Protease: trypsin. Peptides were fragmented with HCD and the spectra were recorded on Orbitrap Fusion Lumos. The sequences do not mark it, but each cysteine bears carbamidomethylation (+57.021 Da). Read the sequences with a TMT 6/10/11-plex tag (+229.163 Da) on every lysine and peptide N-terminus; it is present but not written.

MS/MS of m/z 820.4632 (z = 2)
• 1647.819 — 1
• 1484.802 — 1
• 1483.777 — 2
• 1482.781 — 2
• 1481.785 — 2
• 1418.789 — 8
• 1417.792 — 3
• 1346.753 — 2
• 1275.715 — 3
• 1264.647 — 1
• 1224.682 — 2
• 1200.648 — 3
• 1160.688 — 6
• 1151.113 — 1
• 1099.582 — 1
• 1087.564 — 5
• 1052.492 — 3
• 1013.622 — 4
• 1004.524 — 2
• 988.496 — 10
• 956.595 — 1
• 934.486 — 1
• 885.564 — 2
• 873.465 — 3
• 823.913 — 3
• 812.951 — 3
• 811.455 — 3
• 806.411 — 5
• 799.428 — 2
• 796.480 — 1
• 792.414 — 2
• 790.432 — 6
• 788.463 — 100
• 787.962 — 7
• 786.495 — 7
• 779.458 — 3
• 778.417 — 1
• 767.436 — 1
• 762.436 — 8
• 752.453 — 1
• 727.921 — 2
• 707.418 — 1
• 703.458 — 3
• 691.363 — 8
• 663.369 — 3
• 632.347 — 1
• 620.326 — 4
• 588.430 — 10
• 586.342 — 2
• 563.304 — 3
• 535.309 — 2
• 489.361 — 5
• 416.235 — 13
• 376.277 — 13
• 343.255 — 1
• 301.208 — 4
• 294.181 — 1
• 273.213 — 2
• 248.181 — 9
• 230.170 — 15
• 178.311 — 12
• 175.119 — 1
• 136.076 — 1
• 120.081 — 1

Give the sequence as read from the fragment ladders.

For the precursor at m/z 820.4632 in charge state 2+, the neutral mass is 1638.912 Da.

y series, C-terminal end first, starting from the mass of water plus a proton (19.018):
y1 376.277: +357.259 = K(+229.16)
y2 489.361: +113.084 = L/I
y3 588.430: +99.069 = V
y4 703.458: +115.028 = D
y(n) 1224.682: +521.224 = a stretch that the mass alone does not identify
Mass difference, last y ion to MH+: 415.24 = a gap (could be W, or A + D, or E + G, after taking off the terminal +229.16, in either order)

b ladder, starting at 1.007 for a proton, read from the N-terminus:
b1 301.208: +300.201 = A with the terminal +229.16
b2 416.235: +115.027 = D
b3 563.304: +147.069 = F
b4 620.326: +57.022 = G
b5 691.363: +71.037 = A
b6 790.432: +99.069 = V
b8 1052.492: +262.060 = a gap (could be D + M(+15.99), in either order)
b10 1264.647: +212.155 = a gap (could be L/I + V, in either order)
How far from the last b ion to MH+ minus water? 357.26 = K(+229.16)

The complement of y 703.458 lies 147.04 from b 790.432: M(+15.99)

Peptide: ADFGAVM(+15.99)DVLK | calculated mass: 1638.906 Da. Note that the steps do not separate L from I.

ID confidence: 0.99
Labelled peaks: y1 = 376.277, y2 = 489.361, y3 = 588.430, y4 = 703.458, y9 = 1224.682, b1 = 301.208, b2 = 416.235, b3 = 563.304, b4 = 620.326, b5 = 691.363, b6 = 790.432, b8 = 1052.492, b10 = 1264.647, y5-64 = 786.495, y6-64 = 885.564, y7-64 = 956.595, y8-64 = 1013.622, y9-64 = 1160.688, y10-64 = 1275.715, b7-64 = 873.465, b8-64 = 988.496, b9-64 = 1087.564, b10-64 = 1200.648, a1 = 273.213, a3 = 535.309, a5 = 663.369, a6 = 762.436, parent-64^2+ = 788.463, parent-18^2+ = 811.455, immonium F = 120.081, cleaved tag = 230.170